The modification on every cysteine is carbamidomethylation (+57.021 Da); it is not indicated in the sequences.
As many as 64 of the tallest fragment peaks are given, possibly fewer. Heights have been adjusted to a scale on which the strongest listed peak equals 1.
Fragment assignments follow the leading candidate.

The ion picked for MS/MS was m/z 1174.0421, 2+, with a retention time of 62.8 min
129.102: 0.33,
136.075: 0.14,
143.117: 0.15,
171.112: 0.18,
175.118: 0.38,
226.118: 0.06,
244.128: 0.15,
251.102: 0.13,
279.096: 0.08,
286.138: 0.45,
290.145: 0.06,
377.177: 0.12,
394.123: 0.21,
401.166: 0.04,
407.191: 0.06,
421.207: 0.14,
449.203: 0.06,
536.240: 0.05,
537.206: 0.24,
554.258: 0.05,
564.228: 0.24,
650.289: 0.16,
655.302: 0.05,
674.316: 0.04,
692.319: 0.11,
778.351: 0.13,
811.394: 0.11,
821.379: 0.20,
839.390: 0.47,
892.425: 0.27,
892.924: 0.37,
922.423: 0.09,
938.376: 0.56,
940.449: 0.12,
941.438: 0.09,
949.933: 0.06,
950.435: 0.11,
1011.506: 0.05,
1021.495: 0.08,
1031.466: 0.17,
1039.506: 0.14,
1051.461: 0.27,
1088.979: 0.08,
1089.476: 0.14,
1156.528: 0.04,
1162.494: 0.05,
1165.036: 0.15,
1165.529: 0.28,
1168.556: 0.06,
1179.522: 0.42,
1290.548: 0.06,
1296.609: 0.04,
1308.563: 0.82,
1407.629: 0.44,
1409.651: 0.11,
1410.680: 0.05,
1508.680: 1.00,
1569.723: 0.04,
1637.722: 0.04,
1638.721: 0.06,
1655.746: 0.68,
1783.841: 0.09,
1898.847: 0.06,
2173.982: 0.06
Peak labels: 175.12 [y(1) +R]; 290.15 [y(2) +D]; 377.18 [y(3) +S]; 537.21 [y(4) +C]; 650.29 [y(5) +L]; 778.35 [y(6) +Q]; 938.38 [y(7) +C]; 1051.46 [y(8) +I]; 1179.52 [y(9) +Q]; 1308.56 [y(10) +E]; 1407.63 [y(11) +V]; 1508.68 [y(12) +T]; 1655.75 [y(13) +F]; 1783.84 [y(14) +K]; 892.43 [y(14)^2]; 949.93 [y(15)^2 +D]; 1031.47 [y(16)^2 +Y]; 1088.98 [y(17)^2 +D]; 171.11 [b(2) +GI]; 286.14 [b(3) +D]; 449.20 [b(4) +Y]; 564.23 [b(5) +D]; 692.32 [b(6) +K]; 839.39 [b(7) +F]; 1039.51 [b(9) +TV]; 1168.56 [b(10) +E]; 1296.61 [b(11) +Q]; 1569.72 [b(13) +IC]; 1162.49 [y(9)-17]; 1290.55 [y(10)-18]; 1637.72 [y(13)-18]; 1638.72 [y(13)-17]; 674.32 [b(6)-18]; 821.38 [b(7)-18]; 922.42 [b(8)-18]; 1021.50 [b(9)-18]; 143.12 [a(2)]; 421.21 [a(4)]; 811.39 [a(7)]; 1011.51 [a(9)]; 1165.04 [parent-18^2]; 1165.53 [parent-17^2]; 244.13 [internal-DK]; 251.10 [internal-DY-28]; 279.10 [internal-DY]; 394.12 [internal-DYD]; 407.19 [internal-YDK]; 554.26 [internal-YDKF]; 136.08 [imm. Y]; 892.92 [y(14)^2+i]; 950.44 [y(15)^2+i]; 1089.48 [y(17)^2+i]
Potential peptides:
* GIDYDKFTVEQICQLCSDR: 0.99
Formula: C99H155N27O35S2; Calculated monoisotopic mass: 2346.0620 Da; Explained intensity: 91%; Cleavages seen: 17 of 18; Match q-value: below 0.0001; Protein match: Uncharacterized protein LOC116306116 (LOC116306116, A0A6P8IXB5); Neutral mass: 2346.070 Da; Order not shown by the fragments: G1-I2

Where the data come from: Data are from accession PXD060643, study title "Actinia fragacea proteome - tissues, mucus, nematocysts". Sampled organism(s): Actinia fragacea. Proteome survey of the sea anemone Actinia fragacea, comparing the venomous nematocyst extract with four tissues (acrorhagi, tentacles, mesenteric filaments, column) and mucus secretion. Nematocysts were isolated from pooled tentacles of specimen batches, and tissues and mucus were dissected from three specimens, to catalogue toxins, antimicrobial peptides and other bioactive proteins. The sample: material: nematocysts; extract: SDT buffer protein extract, trypsin digest. The proteins had been digested by trypsin. Data were collected on Q Exactive HF.